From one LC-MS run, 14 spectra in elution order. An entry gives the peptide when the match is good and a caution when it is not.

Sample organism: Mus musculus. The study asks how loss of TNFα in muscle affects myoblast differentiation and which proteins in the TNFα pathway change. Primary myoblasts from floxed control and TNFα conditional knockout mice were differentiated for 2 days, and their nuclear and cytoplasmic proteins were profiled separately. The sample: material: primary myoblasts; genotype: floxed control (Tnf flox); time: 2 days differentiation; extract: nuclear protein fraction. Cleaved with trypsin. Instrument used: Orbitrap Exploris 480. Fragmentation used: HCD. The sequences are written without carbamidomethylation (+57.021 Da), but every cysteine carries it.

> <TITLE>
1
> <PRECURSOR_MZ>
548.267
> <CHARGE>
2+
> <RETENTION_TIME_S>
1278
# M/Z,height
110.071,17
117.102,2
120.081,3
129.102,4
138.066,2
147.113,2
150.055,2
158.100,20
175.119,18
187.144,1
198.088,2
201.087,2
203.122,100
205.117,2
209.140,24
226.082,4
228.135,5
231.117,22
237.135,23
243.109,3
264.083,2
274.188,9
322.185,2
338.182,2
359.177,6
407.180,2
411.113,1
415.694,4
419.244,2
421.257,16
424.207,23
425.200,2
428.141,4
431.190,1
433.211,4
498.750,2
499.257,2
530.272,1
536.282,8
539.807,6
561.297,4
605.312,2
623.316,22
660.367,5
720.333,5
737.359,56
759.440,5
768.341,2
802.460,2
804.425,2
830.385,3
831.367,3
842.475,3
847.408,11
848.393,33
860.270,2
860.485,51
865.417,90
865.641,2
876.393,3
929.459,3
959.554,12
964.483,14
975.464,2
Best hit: MVQNSDFVR (prob. 99%)
Assigned peaks: [(175.119, "y1"), (274.188, "y2"), (421.257, "y3"), (536.282, "y4"), (623.316, "y5"), (737.359, "y6"), (865.417, "y7"), (433.211, "y7++"), (964.483, "y8"), (231.117, "b2"), (359.177, "b3"), (720.333, "y6-NH3"), (847.408, "y7-H2O"), (848.393, "y7-NH3"), (424.207, "y7-H2O++"), (203.122, "a2"), (228.135, "internal-VQ"), (243.109, "internal-QN"), (120.081, "imm. F")]
Further peaks fit a co-eluting peptide: HVTVVGELSR (2+, m/z 548.81): b2 237.135, b3 338.182, y5 561.297, y6 660.367, y7 759.440, y8 860.485, y9 959.554

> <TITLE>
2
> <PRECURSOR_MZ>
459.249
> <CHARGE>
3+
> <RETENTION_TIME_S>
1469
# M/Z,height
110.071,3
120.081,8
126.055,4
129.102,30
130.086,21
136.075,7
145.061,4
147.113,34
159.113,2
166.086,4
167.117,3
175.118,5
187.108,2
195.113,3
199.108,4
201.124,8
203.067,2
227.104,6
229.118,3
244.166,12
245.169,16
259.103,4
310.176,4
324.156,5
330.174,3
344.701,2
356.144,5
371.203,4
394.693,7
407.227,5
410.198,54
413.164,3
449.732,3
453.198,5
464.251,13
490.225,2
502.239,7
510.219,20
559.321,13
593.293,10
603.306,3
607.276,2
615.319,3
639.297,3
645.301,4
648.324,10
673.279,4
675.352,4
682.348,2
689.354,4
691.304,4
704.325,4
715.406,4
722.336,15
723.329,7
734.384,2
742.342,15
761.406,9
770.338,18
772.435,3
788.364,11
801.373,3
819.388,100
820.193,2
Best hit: KQNMILSDEAVK (prob. 99%)
Assigned peaks: [(147.113, "y1"), (159.113, "y3++"), (648.324, "y6"), (761.406, "y7"), (371.203, "b3"), (502.239, "b4"), (615.319, "b5"), (129.102, "y1-H2O"), (130.086, "y1-NH3"), (120.081, "b2-H2O++")]

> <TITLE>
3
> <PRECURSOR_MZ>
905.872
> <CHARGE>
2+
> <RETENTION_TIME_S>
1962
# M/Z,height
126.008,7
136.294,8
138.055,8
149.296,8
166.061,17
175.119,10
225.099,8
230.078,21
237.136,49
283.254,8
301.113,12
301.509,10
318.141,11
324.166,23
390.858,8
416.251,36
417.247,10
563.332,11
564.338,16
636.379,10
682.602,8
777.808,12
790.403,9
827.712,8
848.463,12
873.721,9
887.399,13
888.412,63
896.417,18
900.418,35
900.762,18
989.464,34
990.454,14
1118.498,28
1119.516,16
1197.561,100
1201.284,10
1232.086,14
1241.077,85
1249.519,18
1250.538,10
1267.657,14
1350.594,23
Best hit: DNACTMETPEMDPTAK (prob. 99%)
Assigned peaks: [(416.251, "y4"), (888.412, "y8"), (989.464, "y9"), (1118.498, "y10"), (1249.519, "y11"), (1350.594, "y12"), (230.078, "b2"), (301.113, "b3")]

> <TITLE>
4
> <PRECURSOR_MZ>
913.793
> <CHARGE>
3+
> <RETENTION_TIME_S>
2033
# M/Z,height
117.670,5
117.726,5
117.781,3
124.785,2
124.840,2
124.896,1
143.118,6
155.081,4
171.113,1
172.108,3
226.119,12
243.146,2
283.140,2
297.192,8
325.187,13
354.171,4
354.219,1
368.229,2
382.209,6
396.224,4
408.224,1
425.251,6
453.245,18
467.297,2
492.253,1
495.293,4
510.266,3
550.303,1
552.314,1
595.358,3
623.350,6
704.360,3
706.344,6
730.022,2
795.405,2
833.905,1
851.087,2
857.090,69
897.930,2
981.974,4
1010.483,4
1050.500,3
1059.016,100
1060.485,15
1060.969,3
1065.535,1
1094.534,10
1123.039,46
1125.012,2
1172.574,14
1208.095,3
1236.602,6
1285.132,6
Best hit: GIPGAVGAPGPAGASGDRGEAGAAGPSGPAGPR (prob. 90%)
Assigned peaks: [(795.405, "y9"), (1065.535, "y13"), (704.360, "y16++"), (833.905, "y19++"), (897.930, "y21++"), (981.974, "y23++"), (1010.483, "y24++"), (1059.016, "y25++"), (1094.534, "y26++"), (1123.039, "y27++"), (1172.574, "y28++"), (1208.095, "y29++"), (1236.602, "y30++"), (1285.132, "y31++"), (857.090, "y31+++"), (171.113, "b2"), (325.187, "b4"), (396.224, "b5"), (495.293, "b6"), (552.314, "b7"), (623.350, "b8"), (1050.500, "y25-NH3++"), (143.118, "a2"), (297.192, "a4"), (368.229, "a5"), (467.297, "a6"), (595.358, "a8"), (155.081, "internal-PG"), (226.119, "internal-PGA"), (283.140, "internal-GAPG"), (382.209, "internal-PGAVG"), (453.245, "internal-PGAVGA")]

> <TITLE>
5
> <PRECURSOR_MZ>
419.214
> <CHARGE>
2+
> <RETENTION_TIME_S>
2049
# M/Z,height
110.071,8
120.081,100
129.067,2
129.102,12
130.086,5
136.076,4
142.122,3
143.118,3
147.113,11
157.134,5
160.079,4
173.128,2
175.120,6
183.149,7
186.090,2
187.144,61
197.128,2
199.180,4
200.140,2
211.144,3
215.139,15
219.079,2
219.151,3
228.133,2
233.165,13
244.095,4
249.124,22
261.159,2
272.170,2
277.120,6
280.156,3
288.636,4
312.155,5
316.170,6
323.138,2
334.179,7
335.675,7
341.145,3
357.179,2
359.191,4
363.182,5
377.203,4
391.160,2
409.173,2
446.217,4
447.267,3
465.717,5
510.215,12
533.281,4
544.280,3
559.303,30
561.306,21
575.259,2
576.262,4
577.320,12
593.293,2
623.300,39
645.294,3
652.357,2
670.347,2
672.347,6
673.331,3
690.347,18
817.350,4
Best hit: FENGKSR (prob. 90%)
Assigned peaks: [(175.120, "y1"), (447.267, "y4"), (561.306, "y5"), (690.347, "y6"), (277.120, "b2"), (391.160, "b3"), (544.280, "y5-NH3"), (672.347, "y6-H2O"), (673.331, "y6-NH3"), (645.294, "b6-H2O"), (249.124, "a2"), (120.081, "imm. F")]

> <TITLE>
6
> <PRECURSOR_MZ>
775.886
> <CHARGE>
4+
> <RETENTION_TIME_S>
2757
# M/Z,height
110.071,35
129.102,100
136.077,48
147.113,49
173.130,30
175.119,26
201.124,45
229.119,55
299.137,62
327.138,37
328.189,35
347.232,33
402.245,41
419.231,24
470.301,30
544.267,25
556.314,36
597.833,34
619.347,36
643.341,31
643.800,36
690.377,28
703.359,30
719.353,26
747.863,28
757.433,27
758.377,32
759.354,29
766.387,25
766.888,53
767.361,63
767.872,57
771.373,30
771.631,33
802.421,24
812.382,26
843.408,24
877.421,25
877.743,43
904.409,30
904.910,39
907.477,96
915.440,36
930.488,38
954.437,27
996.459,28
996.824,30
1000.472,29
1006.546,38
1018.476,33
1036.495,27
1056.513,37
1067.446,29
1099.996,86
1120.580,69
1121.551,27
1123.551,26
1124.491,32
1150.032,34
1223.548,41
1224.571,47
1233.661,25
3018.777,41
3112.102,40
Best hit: LDKLPVHVYEVDEEADKDEDAASLGSQK (prob. 90%)
Assigned peaks: [(147.113, "y1"), (419.231, "y4"), (619.347, "y6"), (690.377, "y7"), (904.409, "y17++"), (1018.476, "y19++"), (1099.996, "y20++"), (812.382, "y22+++"), (877.743, "y24+++"), (915.440, "y25+++"), (996.459, "y27+++"), (229.119, "b2"), (470.301, "b4"), (402.245, "b7++"), (597.833, "b10++"), (129.102, "y1-H2O"), (201.124, "a2"), (771.373, "p-H2O++++"), (771.631, "p-NH3++++"), (110.071, "imm. H"), (136.077, "imm. Y"), (904.910, "y17++ 13C")]

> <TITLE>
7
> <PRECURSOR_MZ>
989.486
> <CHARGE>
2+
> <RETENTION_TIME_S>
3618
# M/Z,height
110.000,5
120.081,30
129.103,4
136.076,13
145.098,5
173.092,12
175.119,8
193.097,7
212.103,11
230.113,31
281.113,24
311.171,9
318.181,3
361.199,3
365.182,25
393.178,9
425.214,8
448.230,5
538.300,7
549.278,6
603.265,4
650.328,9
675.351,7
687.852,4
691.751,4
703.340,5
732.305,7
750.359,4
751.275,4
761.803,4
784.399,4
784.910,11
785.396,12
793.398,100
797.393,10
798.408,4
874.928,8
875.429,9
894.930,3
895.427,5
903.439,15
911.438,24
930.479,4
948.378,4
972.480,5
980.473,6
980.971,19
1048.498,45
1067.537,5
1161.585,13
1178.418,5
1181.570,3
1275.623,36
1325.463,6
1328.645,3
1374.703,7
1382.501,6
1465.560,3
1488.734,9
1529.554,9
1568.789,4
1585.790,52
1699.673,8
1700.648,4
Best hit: TAGYPNVNIHNFTTSWR (prob. 99%)
Assigned peaks: [(175.119, "y1"), (361.199, "y2"), (448.230, "y3"), (549.278, "y4"), (650.328, "y5"), (797.393, "y6"), (911.438, "y7"), (1048.498, "y8"), (1161.585, "y9"), (1275.623, "y10"), (1374.703, "y11"), (687.852, "y11++"), (1488.734, "y12"), (1585.790, "y13"), (793.398, "y13++"), (874.928, "y14++"), (903.439, "y15++"), (173.092, "b2"), (230.113, "b3"), (393.178, "b4"), (703.340, "b7"), (930.479, "b9"), (1067.537, "b10"), (1181.570, "b11"), (1328.645, "b12"), (784.399, "y13-H2O++"), (894.930, "y15-NH3++"), (212.103, "b3-H2O"), (145.098, "a2"), (365.182, "a4"), (675.351, "a7"), (980.473, "p-H2O++"), (980.971, "p-NH3++"), (311.171, "internal-PNV"), (425.214, "internal-PNVN"), (538.300, "internal-PNVNI"), (120.081, "imm. F"), (136.076, "imm. Y"), (875.429, "y14++ 13C"), (895.427, "y15-NH3++ 13C")]
Further peaks fit a co-eluting peptide: KEESEESEDDM[+15.9949]GFGLFD (2+, m/z 990.39): y2 281.113, b5 603.265, b6 732.305, b8 948.378, b11 1325.463, b13 1529.554, b15 1699.673

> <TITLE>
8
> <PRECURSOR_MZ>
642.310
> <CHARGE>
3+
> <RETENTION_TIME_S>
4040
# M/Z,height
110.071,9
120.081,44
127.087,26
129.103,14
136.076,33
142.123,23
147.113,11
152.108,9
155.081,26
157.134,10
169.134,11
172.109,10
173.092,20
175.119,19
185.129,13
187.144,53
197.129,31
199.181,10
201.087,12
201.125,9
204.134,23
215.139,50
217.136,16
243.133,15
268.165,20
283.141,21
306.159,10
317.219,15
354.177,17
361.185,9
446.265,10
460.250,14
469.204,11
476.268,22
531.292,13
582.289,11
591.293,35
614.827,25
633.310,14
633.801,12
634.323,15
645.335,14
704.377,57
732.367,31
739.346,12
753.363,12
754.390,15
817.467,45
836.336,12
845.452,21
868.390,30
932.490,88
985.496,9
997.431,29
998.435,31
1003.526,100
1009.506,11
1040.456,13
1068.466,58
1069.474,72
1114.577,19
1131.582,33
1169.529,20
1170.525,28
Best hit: YSNEVQDMILSNAVADR (prob. 90%)
Assigned peaks: [(175.119, "y1"), (361.185, "y3"), (460.250, "y4"), (531.292, "y5"), (645.335, "y6"), (732.367, "y7"), (845.452, "y8"), (836.336, "b7"), (136.076, "imm. Y")]

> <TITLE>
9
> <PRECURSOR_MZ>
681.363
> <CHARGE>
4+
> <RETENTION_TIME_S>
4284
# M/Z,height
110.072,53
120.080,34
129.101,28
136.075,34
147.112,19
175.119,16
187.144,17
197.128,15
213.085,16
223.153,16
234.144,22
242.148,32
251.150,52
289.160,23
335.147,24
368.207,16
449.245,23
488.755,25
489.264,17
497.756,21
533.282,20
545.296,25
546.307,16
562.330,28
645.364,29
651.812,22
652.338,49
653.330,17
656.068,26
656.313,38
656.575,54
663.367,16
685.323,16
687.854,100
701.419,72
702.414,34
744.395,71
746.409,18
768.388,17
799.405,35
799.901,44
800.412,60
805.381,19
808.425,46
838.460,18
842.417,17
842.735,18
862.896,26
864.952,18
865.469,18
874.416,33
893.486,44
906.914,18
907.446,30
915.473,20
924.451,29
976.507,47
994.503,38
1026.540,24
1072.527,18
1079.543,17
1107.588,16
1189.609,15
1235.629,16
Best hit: HLPTITTETLQLANYSTHPIGSLSK (prob. 90%)
Assigned peaks: [(147.112, "y1"), (234.144, "y2"), (701.419, "y7"), (838.460, "y8"), (1026.540, "y10"), (1189.609, "y11"), (652.338, "y12++"), (687.854, "y13++"), (744.395, "y14++"), (808.425, "y15++"), (864.952, "y16++"), (915.473, "y17++"), (251.150, "b2"), (449.245, "b4"), (562.330, "b5"), (663.367, "b6"), (893.486, "b8"), (994.503, "b9"), (497.756, "b9++"), (1107.588, "b10"), (129.101, "y1-H2O"), (799.405, "y15-H2O++"), (799.901, "y15-NH3++"), (1072.527, "y20-NH3++"), (645.364, "b6-H2O"), (746.409, "b7-H2O"), (976.507, "b9-H2O"), (488.755, "b9-H2O++"), (545.296, "b10-H2O++"), (223.153, "a2"), (865.469, "a8"), (242.148, "internal-LQ"), (110.072, "imm. H"), (136.075, "imm. Y")]

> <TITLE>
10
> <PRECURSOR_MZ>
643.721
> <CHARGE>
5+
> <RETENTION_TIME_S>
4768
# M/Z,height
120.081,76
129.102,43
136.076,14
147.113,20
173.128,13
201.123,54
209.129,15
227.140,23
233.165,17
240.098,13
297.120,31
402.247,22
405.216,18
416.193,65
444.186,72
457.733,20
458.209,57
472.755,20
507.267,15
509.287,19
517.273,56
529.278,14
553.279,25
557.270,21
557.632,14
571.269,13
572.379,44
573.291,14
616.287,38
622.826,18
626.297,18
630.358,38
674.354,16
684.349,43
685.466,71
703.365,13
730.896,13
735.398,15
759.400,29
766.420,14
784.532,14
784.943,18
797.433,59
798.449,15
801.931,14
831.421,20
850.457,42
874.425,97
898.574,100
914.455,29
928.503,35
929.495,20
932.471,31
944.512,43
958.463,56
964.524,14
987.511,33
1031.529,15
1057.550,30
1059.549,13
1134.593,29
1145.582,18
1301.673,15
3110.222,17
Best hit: WVNEAQEAASSDNIMVQYHALGLLYHVR (prob. 60%); alternatively LSVEEFFMDLHNFRNMFLQAVKENQK (prob. 15%)
More than one peptide fits the precursor and some of the fragments.
Assigned peaks, assuming the first: [(735.398, "y12++"), (784.943, "y13++"), (850.457, "y14++"), (136.076, "imm. Y")]
Further peaks fit a co-eluting peptide: KNAPCILFIDEIDAVGR (3+, m/z 644.34): y4 402.247, y5 517.273, b5 571.269, y6 630.358, b6 684.349, y7 759.400, b7 797.433, y8 874.425, y9 987.511

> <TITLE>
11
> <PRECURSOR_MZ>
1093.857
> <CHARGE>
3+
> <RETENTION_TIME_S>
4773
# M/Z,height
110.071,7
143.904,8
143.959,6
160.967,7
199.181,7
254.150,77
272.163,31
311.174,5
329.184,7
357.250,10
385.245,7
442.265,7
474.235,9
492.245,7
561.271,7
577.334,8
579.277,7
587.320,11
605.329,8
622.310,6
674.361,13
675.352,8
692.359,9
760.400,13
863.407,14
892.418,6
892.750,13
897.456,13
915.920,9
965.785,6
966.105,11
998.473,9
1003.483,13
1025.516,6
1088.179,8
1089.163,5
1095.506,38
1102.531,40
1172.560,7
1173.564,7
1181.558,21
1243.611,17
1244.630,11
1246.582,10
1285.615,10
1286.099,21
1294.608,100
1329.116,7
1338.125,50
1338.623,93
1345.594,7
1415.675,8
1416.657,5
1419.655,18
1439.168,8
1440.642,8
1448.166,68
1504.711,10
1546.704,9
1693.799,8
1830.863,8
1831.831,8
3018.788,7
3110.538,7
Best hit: GTLIGYSPEGTPLYHFMGDAFQHSSQSVPR (prob. 99%)
Assigned peaks: [(760.400, "y7"), (897.456, "y8"), (1025.516, "y9"), (1172.560, "y10"), (1243.611, "y11"), (622.310, "y11++"), (1415.675, "y13"), (1546.704, "y14"), (1693.799, "y15"), (1830.863, "y16"), (915.920, "y16++"), (1102.531, "y19++"), (1181.558, "y21++"), (1294.608, "y23++"), (1338.125, "y24++"), (1419.655, "y25++"), (1448.166, "y26++"), (272.163, "b3"), (385.245, "b4"), (442.265, "b5"), (605.329, "b6"), (692.359, "b7"), (1173.564, "b12"), (1504.711, "b28++"), (1285.615, "y23-H2O++"), (1286.099, "y23-NH3++"), (1329.116, "y24-H2O++"), (1439.168, "y26-H2O++"), (254.150, "b3-H2O"), (587.320, "b6-H2O"), (674.361, "b7-H2O"), (1338.623, "b25-H2O++"), (357.250, "a4"), (577.334, "a6"), (1088.179, "p-NH3+++"), (110.071, "imm. H")]

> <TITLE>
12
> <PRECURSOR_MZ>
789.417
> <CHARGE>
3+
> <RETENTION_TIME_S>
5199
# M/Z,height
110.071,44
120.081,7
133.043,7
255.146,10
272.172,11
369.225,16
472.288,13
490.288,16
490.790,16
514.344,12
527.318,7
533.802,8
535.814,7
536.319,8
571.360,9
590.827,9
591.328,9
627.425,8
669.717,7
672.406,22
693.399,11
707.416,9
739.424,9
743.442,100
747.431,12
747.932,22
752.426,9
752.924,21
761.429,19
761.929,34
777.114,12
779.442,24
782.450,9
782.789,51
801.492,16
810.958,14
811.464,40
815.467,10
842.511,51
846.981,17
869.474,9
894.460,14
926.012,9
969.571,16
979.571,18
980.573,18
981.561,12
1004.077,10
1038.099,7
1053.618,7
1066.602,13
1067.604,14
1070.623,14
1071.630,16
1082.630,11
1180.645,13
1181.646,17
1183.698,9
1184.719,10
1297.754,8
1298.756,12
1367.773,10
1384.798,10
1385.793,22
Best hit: VPPPLPDVPGICMVDPEALPPR (prob. 90%)
Assigned peaks: [(272.172, "y2"), (369.225, "y3"), (779.442, "y7"), (815.467, "b8"), (1082.630, "b11"), (255.146, "y2-NH3"), (536.319, "y5-NH3"), (761.429, "y7-H2O"), (133.043, "imm. C(cam)")]

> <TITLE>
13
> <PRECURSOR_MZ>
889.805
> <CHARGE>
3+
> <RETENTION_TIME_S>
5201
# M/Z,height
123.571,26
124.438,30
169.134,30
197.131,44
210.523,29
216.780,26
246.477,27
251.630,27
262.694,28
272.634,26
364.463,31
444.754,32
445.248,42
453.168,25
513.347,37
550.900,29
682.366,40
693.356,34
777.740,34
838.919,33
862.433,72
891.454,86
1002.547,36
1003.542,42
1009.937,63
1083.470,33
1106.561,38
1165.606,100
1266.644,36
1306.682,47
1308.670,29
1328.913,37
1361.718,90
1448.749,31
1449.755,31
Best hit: KNYVEDIPFLSPVYNPQEVFIR (prob. 90%)
Assigned peaks: [(444.754, "y7++"), (1002.547, "y8"), (1165.606, "y9"), (1361.718, "y11"), (1448.749, "y12"), (862.433, "b7"), (1106.561, "b9"), (1306.682, "b11"), (693.356, "b12-H2O++"), (445.248, "internal-PFLS"), (1003.542, "y8 13C"), (1449.755, "y12 13C")]

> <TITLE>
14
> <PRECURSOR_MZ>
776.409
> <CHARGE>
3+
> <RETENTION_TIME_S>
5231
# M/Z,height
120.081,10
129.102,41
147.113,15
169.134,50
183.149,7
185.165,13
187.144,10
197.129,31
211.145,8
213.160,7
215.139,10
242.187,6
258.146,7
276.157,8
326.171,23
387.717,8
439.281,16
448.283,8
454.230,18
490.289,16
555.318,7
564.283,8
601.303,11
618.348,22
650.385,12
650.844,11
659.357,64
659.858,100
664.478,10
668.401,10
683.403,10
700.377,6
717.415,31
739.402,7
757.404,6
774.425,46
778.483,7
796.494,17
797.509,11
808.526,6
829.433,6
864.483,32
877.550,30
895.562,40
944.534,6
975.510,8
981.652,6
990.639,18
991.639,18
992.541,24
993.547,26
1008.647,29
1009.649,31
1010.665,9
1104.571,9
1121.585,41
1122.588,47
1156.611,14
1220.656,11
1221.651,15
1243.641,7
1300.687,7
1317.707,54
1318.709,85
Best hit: TIVDLGGTPMVSPDGLPLFGQGR (prob. 90%)
Assigned peaks: [(564.283, "y5"), (774.425, "y7"), (387.717, "y7++"), (944.534, "y9"), (1156.611, "y11"), (1243.641, "y12"), (215.139, "b2"), (757.404, "b8"), (1104.571, "y22-H2O++"), (197.129, "b2-H2O"), (739.402, "b8-H2O"), (187.144, "a2"), (120.081, "imm. F")]
Further peaks fit a co-eluting peptide: VLKPLLSGSIPVEQFVQTLEK (3+, m/z 775.79): y1 147.113, b2 213.160, y2 276.157, y4 490.289, y5 618.348, b6 664.478, y6 717.415, b8 808.526, y7 864.483, b9 895.562, y8 992.541, b10 1008.647, y9 1121.585, y10 1220.656, y11 1317.707